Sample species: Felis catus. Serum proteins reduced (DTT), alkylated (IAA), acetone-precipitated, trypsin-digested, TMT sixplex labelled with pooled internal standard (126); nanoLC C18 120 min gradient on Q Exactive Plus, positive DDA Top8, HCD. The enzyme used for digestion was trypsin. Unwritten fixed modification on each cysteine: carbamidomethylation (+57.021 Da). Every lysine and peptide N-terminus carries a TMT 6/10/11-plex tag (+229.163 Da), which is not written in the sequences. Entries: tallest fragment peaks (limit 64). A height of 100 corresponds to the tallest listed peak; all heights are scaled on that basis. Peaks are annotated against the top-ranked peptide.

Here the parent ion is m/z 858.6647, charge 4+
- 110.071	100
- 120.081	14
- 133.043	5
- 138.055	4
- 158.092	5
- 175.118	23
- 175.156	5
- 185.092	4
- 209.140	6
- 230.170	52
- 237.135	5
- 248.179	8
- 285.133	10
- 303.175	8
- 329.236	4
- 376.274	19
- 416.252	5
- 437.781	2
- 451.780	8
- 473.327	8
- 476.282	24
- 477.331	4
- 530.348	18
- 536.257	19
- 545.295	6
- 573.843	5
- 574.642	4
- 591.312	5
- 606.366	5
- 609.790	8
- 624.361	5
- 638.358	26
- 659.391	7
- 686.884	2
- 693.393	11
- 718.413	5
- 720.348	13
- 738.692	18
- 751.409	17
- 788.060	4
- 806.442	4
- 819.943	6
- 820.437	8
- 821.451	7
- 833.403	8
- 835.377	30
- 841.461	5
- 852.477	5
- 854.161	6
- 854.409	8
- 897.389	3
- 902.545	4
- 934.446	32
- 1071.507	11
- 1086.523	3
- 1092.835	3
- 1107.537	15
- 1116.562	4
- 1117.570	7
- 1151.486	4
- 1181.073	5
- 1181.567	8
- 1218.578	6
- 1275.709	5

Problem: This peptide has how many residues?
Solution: It contains 24 residues.

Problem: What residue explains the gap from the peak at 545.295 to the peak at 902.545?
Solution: The gap is 357.250, which matches lysine (K) with a TMT 6/10/11-plex tag, residue mass 357.258.

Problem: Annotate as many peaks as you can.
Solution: imm. H 110.071; imm. F 120.081; y1-NH3 158.092; y1 175.118; int. HV-CO 209.140; whole tag 230.170; int. HV 237.135; int. FH 285.133; b1 416.252; b3^2+ 451.780; y4 476.282; y9^2+ 536.257; b2 545.295; b5^2+ 573.843; y5 591.312; y10^2+ 609.790; b6^2+ 638.358; b7^2+ 686.884; y6 720.348; b14^3+ 738.692; b8^2+ 751.409; b9^2+ 819.943; b16^3+ 833.403; y7 835.377; parent-H2O^4+ 854.161; parent-NH3^4+ 854.409; y15^2+ 897.389; b3 902.545; y8 934.446; y9 1071.507; b23^3+ 1086.523; b14^2+ 1107.537; b15^2+ 1181.073; b15^2+ iso1 1181.567; y10 1218.578; b6 1275.709

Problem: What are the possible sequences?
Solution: WEKPFEPEHTTEEDFHVDEDTTVR (99%)